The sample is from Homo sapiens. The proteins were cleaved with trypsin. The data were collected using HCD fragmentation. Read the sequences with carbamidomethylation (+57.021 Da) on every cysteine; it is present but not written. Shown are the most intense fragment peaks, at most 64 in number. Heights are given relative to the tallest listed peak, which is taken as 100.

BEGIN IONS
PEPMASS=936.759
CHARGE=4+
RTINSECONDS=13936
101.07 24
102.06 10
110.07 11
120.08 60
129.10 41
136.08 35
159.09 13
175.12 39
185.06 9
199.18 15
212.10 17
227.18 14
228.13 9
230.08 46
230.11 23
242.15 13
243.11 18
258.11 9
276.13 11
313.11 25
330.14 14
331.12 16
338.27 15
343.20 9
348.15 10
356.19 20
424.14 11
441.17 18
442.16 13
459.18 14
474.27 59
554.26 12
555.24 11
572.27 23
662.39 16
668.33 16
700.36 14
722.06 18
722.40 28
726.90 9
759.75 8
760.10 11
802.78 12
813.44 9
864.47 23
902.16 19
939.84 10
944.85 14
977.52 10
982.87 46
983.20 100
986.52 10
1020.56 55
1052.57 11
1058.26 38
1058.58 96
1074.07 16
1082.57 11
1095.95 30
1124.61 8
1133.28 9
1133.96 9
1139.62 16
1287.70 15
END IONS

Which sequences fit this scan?
DNTQLLINQLWQLPTERVEEAIVARLPEPTTR
P(correct): 99%
Other candidates: none

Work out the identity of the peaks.
175.12 (y1+), 474.27 (y4+), 700.36 (y6+), 813.44 (y7+), 662.39 (y12++), 726.90 (y13++), 1082.57 (y19++), 722.06 (y19+++), 759.75 (y20+++), 864.47 (y22+++), 902.16 (y23+++), 944.85 (y24+++), 982.87 (y25+++), 1020.56 (y26+++), 1058.26 (y27+++), 1095.95 (y28+++), 230.08 (b2+), 331.12 (b3+), 459.18 (b4+), 572.27 (b5+), 1074.07 (y19-NH3++), 1287.70 (y22-NH3++), 313.11 (b3-H2O+), 441.17 (b4-H2O+), 442.16 (b4-NH3+), 554.26 (b5-H2O+), 555.24 (b5-NH3+), 668.33 (b6-NH3+), 199.18 (internal-LL-CO), 212.10 (internal-TQ-H2O), 227.18 (internal-LL), 228.13 (internal-IN), 230.11 (internal-TQ), 242.15 (internal-QL), 243.11 (internal-NQ), 343.20 (internal-TQL), 356.19 (internal-INQ), 101.07 (imm. Q), 102.06 (imm. E), 159.09 (imm. W), 722.40 (y19+++ 13C), 983.20 (y25+++ 13C)

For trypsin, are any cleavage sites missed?
2: after R17 and R25.

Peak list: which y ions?
y1, y4, y6, y7, y12, y13, y19, y20, y22, y23, y24, y25, y26, y27 and y28.

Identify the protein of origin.
Ribosome biogenesis regulatory protein homolog (RRS1, Q15050), residues 67 to 98.

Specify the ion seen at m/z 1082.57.
mz=1082.57; ion=y19++; description=the last 19 residues (PTERVEEAIVARLPEPTTR), charge 2+